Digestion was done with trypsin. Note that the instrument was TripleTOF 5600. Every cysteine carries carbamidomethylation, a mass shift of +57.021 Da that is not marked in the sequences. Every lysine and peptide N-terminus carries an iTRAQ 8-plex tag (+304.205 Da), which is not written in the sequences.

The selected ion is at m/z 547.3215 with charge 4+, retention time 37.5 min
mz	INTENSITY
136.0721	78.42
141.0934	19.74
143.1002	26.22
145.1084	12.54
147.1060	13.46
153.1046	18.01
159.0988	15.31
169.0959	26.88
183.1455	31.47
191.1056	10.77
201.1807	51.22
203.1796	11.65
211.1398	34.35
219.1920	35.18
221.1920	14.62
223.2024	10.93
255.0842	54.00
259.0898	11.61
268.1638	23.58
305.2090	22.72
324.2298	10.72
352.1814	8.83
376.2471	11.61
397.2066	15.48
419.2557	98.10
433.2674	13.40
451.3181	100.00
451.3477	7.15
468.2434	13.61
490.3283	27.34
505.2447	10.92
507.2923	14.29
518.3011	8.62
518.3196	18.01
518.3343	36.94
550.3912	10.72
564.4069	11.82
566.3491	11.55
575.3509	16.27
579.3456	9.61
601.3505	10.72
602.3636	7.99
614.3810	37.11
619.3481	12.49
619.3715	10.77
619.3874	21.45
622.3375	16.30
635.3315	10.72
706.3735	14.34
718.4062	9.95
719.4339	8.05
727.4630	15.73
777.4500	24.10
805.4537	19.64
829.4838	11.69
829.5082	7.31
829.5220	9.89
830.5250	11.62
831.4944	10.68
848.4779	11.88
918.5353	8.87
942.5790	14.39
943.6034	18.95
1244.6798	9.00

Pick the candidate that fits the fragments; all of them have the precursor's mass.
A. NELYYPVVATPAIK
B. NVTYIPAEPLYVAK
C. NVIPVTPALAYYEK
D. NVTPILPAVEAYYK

D

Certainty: almost certain, 99%
Identified fragments:
ion	m/z
int. PAV	268.1638
int. PIL	324.2298
int. PAVE	397.2066
b1	419.2557
y1	451.3181
int. PAVEA	468.2434
a2	490.3283
b2	518.3196
y2	614.3810
b3	619.3715
y3	777.4500
b5	829.5082
y4	848.4779
y8	1244.6798